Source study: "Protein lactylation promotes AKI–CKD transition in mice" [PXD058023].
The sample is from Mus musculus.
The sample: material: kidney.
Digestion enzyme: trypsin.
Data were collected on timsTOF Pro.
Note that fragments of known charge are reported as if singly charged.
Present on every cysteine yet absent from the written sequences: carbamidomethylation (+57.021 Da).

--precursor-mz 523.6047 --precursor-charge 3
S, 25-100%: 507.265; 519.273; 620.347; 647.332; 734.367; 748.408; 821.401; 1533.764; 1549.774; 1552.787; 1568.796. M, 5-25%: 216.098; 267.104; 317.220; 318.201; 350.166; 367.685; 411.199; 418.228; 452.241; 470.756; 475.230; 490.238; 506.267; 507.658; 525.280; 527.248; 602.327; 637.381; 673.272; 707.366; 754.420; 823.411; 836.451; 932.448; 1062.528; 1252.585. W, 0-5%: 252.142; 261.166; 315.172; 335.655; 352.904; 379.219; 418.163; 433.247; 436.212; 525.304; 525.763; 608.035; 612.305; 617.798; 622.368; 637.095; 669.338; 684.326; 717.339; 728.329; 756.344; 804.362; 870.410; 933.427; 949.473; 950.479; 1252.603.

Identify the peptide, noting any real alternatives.
QHLQIQSSQSDLGK
Chance of being right: 99%

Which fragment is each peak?
1568.796 (p), 821.401 (y8), 519.273 (y5), 620.347 (b5), 748.408 (b6), 507.265 (b4), 734.367 (y7), 647.332 (y6), 1062.528 (y10), 317.220 (y3), 1252.585 (b11), 602.327 (b5-H2O), 475.230 (y9²⁺), 932.448 (y9-NH3), 216.098 (internal QS), 418.228 (b7²⁺), 490.238 (b4-NH3), 411.199 (y8²⁺), 367.685 (y7²⁺), 804.362 (y8-NH3), 315.172 (y6-H2O²⁺), 617.798 (b11-H2O²⁺), 525.763 (b9²⁺), 717.339 (y7-NH3), 950.479 (y9 13C), 949.473 (y9)

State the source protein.
Glycine N-acyltransferase-like protein Keg1 (Keg1, Q9DCY0), residues 99 to 112.

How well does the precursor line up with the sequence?
A theoretical m/z of 523.6058 puts the error at -2.0 ppm.